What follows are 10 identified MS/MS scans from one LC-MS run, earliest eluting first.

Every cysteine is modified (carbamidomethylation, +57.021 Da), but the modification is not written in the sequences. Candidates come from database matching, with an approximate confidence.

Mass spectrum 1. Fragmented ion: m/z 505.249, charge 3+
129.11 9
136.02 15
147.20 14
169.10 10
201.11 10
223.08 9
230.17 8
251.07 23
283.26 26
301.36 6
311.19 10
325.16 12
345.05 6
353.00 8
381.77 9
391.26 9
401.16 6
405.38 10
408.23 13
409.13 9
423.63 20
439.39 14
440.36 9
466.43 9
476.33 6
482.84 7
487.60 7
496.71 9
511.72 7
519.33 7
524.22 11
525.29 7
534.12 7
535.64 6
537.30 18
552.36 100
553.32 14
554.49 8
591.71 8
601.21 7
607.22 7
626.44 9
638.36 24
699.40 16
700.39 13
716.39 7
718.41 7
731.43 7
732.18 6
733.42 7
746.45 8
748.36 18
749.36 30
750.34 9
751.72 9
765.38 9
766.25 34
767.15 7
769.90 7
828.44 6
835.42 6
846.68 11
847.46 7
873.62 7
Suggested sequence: HLTAEPVQTECTK (0.99)
Modified residues: only the fixed ones
Explained intensity: 45%
Identified fragments:
ion	m/z
b5	552.36
y6	766.25
y6-NH3	749.36
y5	638.36
b2	251.07
y6-H2O or b7	748.36
y4	537.30
b5 isotope	553.32
y1	147.20
y3	408.23
b6++	325.16
b4-H2O	405.38
y6-NH3 isotope	750.34
y3-NH3	391.26
y2-H2O	230.17
y6 isotope	767.15
y4-H2O	519.33

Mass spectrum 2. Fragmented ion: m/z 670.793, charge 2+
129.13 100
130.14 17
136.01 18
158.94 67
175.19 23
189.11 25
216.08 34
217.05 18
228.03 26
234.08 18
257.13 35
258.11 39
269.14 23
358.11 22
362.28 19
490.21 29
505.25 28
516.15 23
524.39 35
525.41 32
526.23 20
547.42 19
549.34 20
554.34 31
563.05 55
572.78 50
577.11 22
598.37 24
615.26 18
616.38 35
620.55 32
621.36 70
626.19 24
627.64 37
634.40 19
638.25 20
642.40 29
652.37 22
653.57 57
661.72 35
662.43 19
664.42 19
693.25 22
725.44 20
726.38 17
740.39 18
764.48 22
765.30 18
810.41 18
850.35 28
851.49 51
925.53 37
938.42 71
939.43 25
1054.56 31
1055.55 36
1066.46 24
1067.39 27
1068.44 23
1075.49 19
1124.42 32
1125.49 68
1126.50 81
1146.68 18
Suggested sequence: SEWSSMKDDQK (0.99)
Modified residues: none
Explained intensity: 34%
Taxon: Arabidopsis thaliana
Identified fragments:
ion	m/z
y1-H2O	129.13
y8	938.42
W immonium	158.94
y9++	563.05
y7	851.49
y10++	627.64
y2-H2O	257.13
precursor-H2O++	661.72
y9	1124.42
b4	490.21
y4	505.25
y8 isotope	939.43
a2	189.11
b9	1066.46
y6	764.48
b5	577.11
y5-H2O	615.26

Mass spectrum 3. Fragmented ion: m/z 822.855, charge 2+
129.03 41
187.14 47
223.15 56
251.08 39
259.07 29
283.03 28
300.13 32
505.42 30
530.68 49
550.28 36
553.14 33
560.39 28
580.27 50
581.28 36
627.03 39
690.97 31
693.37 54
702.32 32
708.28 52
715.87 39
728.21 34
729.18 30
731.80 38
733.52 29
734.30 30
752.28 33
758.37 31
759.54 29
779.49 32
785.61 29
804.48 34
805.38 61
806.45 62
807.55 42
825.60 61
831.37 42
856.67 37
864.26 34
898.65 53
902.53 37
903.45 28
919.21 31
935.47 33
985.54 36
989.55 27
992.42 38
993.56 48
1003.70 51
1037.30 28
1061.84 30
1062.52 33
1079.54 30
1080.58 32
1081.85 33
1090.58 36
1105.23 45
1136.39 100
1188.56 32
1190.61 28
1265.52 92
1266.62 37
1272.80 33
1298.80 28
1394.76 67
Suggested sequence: SYEEGSGELLCMNR (0.99)
Modified residues: only the fixed ones
Explained intensity: 27%
Identified fragments:
ion	m/z
y10	1136.39
y11	1265.52
y12	1394.76
y6	806.45
a2	223.15
y5	693.37
y4	580.27
b2	251.08
y8	992.42
y11 isotope	1266.62
y7	935.47
y13++	779.49
y9	1079.54

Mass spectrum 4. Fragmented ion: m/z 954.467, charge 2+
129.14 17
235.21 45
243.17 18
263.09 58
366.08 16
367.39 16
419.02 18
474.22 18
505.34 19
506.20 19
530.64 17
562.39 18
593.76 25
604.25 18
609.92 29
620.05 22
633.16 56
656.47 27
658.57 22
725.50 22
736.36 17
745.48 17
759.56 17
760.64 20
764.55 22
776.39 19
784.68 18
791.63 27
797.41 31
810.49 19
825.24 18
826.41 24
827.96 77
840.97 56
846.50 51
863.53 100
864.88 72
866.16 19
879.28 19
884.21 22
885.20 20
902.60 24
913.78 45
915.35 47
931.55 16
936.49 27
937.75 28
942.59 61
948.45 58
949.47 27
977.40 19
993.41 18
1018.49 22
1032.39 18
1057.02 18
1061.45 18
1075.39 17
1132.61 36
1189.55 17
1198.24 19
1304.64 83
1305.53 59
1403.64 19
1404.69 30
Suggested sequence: VYLEVDGAINTEAEQEK (0.99)
Modified residues: none
Explained intensity: 29%
Identified fragments:
ion	m/z
y12	1304.64
b9-H2O	942.59
y12 isotope	1305.53
y8	948.45
b2	263.09
a2	235.21
y10	1132.61
y8 isotope	949.47
b4	505.34
b7	776.39
y13	1403.64
y5 or b5	604.25
y9	1061.45
y1-H2O	129.14
y11	1189.55

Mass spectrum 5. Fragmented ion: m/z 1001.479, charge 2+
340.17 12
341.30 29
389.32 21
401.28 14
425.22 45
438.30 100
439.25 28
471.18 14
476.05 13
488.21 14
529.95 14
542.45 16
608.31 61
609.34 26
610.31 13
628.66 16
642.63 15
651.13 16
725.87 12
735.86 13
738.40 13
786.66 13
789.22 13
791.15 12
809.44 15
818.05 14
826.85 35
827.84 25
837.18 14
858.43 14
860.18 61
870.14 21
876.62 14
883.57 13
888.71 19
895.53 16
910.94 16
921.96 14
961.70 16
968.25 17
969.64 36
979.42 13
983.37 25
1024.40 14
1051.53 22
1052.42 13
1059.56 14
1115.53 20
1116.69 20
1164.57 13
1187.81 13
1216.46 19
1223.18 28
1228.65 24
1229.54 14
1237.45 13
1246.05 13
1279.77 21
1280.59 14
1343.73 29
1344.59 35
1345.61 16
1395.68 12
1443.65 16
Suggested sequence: EGYPLVDIM(+15.99)TGENEPPPK (0.90)
Modified residues: oxidation on M9
Explained intensity: 22%
Identified fragments:
ion	m/z
y4	438.30
y15++	826.85
y3	341.30
y12	1343.73
y4 isotope	439.25
y11	1228.65
y10	1115.53
y11 isotope	1229.54
a11	1164.57

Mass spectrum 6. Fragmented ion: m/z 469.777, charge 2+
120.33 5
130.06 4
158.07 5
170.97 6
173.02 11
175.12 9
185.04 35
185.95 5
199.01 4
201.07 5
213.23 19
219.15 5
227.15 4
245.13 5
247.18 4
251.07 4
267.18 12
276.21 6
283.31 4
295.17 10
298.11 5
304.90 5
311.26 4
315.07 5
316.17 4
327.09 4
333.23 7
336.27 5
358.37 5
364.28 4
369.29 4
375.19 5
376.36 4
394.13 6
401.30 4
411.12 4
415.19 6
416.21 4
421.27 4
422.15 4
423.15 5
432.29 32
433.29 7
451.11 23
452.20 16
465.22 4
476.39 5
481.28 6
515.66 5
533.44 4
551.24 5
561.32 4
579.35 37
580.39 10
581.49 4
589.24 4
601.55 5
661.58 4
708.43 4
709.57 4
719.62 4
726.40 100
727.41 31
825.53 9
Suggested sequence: LVFFVASR (0.99)
Modified residues: none
Explained intensity: 53%
Identified fragments:
ion	m/z
y6	726.40
y5	579.35
a2	185.04
y4	432.29
y6 isotope	727.41
b2	213.23
y5 isotope	580.39
y7	825.53
y1	175.12
y3	333.23
y4 isotope	433.29
y2-NH3	245.13
y5-H2O	561.32
y6-H2O	708.43

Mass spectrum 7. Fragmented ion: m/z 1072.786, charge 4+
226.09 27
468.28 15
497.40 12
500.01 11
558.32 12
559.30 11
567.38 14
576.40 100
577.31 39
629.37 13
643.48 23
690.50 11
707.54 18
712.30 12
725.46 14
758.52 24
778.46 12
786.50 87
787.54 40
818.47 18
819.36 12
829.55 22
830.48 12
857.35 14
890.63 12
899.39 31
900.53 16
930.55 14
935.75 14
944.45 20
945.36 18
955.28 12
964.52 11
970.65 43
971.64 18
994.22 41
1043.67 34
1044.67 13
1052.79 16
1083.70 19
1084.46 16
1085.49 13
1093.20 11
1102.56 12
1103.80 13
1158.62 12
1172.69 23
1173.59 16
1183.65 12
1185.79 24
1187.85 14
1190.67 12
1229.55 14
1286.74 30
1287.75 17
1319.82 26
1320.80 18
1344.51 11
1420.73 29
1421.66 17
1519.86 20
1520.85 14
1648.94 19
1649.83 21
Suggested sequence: EIEQFGNPPVFTAEDTTKVPEVQEESSDTIALPIPGQFK (0.90)
Modified residues: none
Explained intensity: 45%
Identified fragments:
ion	m/z
y5	576.40
y7	786.50
y9	970.65
b18-H2O++	994.22
y7 isotope	787.54
y5 isotope	577.31
b19-H2O++	1043.67
y8	899.39
y26-H2O++	1420.73
y10	1083.70
y9 isotope	971.64
b7	818.47
b19++	1052.79
y8 isotope	900.53
y17++	930.55
b5-H2O	629.37
y5-H2O	558.32
b7 isotope	819.36
y20++ or y30+++	1093.20

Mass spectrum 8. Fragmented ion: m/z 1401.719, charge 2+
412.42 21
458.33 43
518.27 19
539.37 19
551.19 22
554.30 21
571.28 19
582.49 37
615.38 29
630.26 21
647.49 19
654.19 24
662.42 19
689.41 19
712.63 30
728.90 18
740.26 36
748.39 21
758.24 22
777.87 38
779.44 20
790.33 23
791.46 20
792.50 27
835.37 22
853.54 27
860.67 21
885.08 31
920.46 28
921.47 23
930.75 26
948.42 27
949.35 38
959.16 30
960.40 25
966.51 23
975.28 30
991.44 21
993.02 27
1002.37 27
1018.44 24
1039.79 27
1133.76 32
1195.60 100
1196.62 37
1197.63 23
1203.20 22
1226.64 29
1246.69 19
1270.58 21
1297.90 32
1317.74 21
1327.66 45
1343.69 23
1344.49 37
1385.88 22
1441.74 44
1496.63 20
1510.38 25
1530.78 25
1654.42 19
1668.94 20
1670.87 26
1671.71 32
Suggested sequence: VTDGIYEGIAIGGDVFPGSTLSDHILR (0.90)
Modified residues: none
Explained intensity: 28%
Identified fragments:
ion	m/z
y11	1195.60
y13	1441.74
a5	458.33
y11 isotope	1196.62
y6	740.26
y16 isotope	1671.71
a9	920.46
y7	853.54
b9	948.42
y16	1670.87
b14-H2O	1343.69
b8	835.37
a10	991.44
b13	1246.69

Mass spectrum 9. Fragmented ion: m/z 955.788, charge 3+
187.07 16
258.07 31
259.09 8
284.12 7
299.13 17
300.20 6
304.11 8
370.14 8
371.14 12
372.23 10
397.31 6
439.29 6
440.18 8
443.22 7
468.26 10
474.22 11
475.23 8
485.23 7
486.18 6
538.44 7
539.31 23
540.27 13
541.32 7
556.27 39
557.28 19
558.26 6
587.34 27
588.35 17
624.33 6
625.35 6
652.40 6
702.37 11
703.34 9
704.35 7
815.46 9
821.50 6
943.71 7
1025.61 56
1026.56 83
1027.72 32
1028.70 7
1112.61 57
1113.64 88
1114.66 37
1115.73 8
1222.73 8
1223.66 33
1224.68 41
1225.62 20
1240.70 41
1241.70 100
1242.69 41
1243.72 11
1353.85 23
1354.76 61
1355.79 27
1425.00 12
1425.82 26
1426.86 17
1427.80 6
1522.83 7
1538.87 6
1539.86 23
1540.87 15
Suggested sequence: NYLSQFGVATDFDENDVEHWLLPR (0.90)
Modified residues: none
Explained intensity: 1%
Taxon: Arabidopsis thaliana
Identified fragments:
ion	m/z
y15++	943.71
y12	1522.83
y6	821.50

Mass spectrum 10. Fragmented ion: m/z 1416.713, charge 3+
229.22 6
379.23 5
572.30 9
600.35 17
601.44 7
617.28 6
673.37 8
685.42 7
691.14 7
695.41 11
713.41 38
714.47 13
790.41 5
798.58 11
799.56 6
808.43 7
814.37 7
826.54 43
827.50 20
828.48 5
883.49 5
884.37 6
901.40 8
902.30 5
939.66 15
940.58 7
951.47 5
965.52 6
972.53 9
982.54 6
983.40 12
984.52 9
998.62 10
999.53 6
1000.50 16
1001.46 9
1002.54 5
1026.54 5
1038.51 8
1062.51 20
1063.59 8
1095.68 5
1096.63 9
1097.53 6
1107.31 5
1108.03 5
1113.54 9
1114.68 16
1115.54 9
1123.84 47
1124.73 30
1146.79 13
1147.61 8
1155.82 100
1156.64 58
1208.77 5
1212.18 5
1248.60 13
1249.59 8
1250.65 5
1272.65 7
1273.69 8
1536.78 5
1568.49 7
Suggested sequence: NGGFEEGPLVLPGSTTGVLIPPFIEDDHSPLPGWM(+15.99)VESLK (0.90)
Modified residues: oxidation on M35
Explained intensity: 40%
Identified fragments:
ion	m/z
y20++	1155.82
y9	1062.51
b10	1000.50
y20-H2O++	1146.79
y35+++	1248.60
b10-NH3	983.40
b11-NH3	1096.63
b10-NH3 isotope	984.52
b11	1113.54
a10	972.53
b10 isotope	1001.46
b9	901.40
y9 isotope	1063.59
b7-H2O	673.37
y11	1272.65
b7	691.14
y29++	1568.49
b9-NH3	884.37
b6-NH3	617.28
b10-H2O	982.54
y8	965.52
b3	229.22
b11-NH3 isotope	1097.53
y19++	1107.31
b11-H2O	1095.68
y21++	1212.18
b9-H2O	883.49
b9 isotope	902.30

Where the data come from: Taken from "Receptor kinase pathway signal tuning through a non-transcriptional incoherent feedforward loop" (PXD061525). The sample material stems from Arabidopsis thaliana. The study asks how CLE45 peptide signalling through the receptor kinase BAM3 regulates its downstream effector MAKR5 in Arabidopsis vascular development. MAKR5-GFP was immunoprecipitated from wild-type or bam3-2 backgrounds after mock or CLE45 treatment in three experiments (roots, seedlings, VISUAL-assay cotyledons). Interactors and MAKR5 phosphorylation were analysed by LC-MS/MS. Sample conditions: treatment: CLE45 peptide; material: roots; dose: 20 nM; time: 3 h treatment; extract: anti-GFP immunoprecipitate, gel lane 15-250 kDa. Protein digestion was performed with trypsin. Recorded on Orbitrap Fusion. Fragments were measured at unit resolution, so match them within 0.5 m/z.